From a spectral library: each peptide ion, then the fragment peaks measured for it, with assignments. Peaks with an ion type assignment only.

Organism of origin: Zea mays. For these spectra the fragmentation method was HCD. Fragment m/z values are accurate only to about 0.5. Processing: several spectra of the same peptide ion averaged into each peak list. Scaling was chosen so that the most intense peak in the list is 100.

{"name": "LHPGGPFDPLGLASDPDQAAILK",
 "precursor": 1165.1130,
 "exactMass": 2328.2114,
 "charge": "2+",
 "productMz": [147.19, 223.21, 462.39, 515.49, 626.52, 643.48, 821.51, 822.52, 838.53, 855.61, 856.61, 943.78, 963.33, 970.66, 1031.67, 1040.33, 1057.61, 1058.63, 1070.69, 1088.61, 1128.67, 1129.68, 1201.73, 1202.71, 1224.66, 1225.70, 1241.79, 1272.74, 1273.76, 1298.79, 1299.83, 1474.81, 1475.80, 1508.93, 1509.93],
 "h": [16, 7, 8, 11, 10, 26, 50, 22, 11, 97, 40, 20, 8, 13, 14, 100, 17, 7, 15, 7, 21, 12, 12, 9, 34, 21, 6, 11, 7, 23, 12, 31, 26, 74, 62],
 "assignment": ["y1", "a2", "b5", "y5", "y6-NH3", "y6", "b8", "b8 isotope", "y8-NH3", "y8", "y8 isotope", "b19++", "y19++", "y9", "b10", "y21++", "y10", "y10 isotope", "b11-H2O", "b11", "y11", "y11 isotope", "b12", "b12 isotope", "y12-NH3", "y12-NH3 isotope", "y12", "b13", "b13 isotope", "y13", "y13 isotope", "b15", "b15 isotope", "y15", "y15 isotope"]}
Conf.: 99%

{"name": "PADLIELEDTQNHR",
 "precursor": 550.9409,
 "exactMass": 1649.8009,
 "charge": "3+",
 "productMz": [141.16, 169.14, 175.19, 284.19, 328.30, 397.25, 426.31, 441.48, 510.37, 554.39, 562.39, 571.36, 627.92, 639.48, 640.56, 655.45, 770.47, 771.50, 777.63, 899.48, 900.40, 1012.56, 1013.57, 1141.63, 1142.63],
 "h": [70, 42, 64, 97, 33, 65, 49, 30, 41, 52, 29, 32, 28, 69, 28, 84, 100, 45, 32, 76, 30, 50, 27, 43, 30],
 "assignment": ["a2", "b2", "y1", "b3", "y5++", "b4", "y3", "b8++ or y7-H2O++", "b5", "y4", "y9-H2O++", "y9++", "y10++", "b6", "b6 isotope", "y5", "y6", "y6 isotope", "y13++", "y7", "y7 isotope", "y8", "y8 isotope", "y9", "y9 isotope"]}
Conf.: 99%